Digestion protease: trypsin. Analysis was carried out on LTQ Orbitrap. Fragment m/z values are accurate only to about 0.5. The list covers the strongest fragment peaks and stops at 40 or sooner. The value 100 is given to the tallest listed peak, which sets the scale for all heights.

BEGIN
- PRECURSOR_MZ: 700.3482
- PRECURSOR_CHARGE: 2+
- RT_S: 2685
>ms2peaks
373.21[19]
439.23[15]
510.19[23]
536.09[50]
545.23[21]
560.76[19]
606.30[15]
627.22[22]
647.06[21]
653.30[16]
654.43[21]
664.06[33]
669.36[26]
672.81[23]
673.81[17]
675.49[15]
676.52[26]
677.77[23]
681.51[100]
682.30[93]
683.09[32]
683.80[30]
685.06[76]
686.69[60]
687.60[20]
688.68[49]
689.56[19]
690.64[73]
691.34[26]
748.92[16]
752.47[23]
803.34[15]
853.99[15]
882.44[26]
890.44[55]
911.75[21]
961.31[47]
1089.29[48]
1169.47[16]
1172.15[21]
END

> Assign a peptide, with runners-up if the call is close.
FYQASTSELYGK[Label:13C(6)]
Est. probability: 99%

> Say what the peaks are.
y3: 373.21
b3: 439.23
b4: 510.19
y10²⁺: 545.23
prec-H2O²⁺: 691.34
y7: 803.34
y8: 890.44
y9: 961.31
y10: 1089.29

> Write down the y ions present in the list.
y3, y7, y8, y9 and y10.

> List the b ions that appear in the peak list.
b3 and b4.

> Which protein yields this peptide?
GDP-mannose 4,6 dehydratase (Gmds, Q8K0C9), residues 150 to 161.